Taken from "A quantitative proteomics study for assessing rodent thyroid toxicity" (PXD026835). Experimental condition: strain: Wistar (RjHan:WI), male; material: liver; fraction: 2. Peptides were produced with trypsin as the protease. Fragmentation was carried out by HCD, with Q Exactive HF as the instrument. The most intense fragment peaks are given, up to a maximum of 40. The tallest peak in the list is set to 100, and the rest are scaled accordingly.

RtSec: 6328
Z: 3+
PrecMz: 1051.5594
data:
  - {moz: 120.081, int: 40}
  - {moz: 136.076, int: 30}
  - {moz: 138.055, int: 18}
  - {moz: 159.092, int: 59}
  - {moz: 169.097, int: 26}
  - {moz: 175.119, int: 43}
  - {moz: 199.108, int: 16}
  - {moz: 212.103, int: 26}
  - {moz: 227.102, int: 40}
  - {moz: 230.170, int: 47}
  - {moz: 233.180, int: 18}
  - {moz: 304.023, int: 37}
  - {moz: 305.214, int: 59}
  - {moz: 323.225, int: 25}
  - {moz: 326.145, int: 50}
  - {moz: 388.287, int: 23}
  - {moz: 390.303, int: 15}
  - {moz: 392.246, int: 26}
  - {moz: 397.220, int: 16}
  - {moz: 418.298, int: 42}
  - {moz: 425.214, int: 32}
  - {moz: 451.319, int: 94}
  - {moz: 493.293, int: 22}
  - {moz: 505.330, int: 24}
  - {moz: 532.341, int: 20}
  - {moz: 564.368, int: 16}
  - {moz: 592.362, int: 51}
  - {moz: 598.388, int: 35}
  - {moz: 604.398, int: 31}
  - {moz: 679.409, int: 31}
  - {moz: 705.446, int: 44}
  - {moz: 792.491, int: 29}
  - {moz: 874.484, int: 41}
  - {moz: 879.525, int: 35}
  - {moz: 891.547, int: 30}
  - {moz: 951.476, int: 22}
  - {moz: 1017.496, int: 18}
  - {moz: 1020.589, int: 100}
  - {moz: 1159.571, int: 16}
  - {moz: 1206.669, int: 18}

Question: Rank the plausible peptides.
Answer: (+304.21)-STVLSLDWHPNNVLLAAGSC(+57.02)DFK(+304.21)
Confidence: 0.99

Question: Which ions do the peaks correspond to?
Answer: {"120.081": "imm F", "159.092": "imm W", "212.103": "int PN", "305.214": "tag ion", "326.145": "int PNN", "392.246": "b1", "425.214": "int PNNV", "451.319": "y1", "493.293": "b2", "564.368": "a3", "592.362": "b3", "598.388": "y2", "705.446": "b4", "1017.496": "y6", "1020.589": "b7", "1159.571": "y8", "1206.669": "b8"}